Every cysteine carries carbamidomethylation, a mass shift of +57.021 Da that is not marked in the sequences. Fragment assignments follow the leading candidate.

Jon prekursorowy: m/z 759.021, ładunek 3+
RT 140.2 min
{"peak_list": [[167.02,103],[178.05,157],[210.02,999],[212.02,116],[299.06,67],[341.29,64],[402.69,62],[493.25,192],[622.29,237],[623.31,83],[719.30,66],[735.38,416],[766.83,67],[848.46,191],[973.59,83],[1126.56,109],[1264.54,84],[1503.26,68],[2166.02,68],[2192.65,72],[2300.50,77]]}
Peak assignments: 493.25 (y4), 622.29 (y5), 719.30 (b7), 735.38 (y6), 848.46 (y7), 1126.56 (y9), 1264.54 (b12)
Proposed peptide: FAGEANEESTLDYLLENFGR (highly likely, 90%)
Mods: none
Share of listed intensity explained: 38%
Cleavages seen: 7 of 19
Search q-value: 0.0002
Precursor neutral mass: 2274.041 Da

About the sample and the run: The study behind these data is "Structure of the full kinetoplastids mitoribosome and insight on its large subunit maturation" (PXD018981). The study's record names Leishmania tarentolae and Trypanosoma cruzi cruzi. Digest: trypsin. Run on Q Exactive.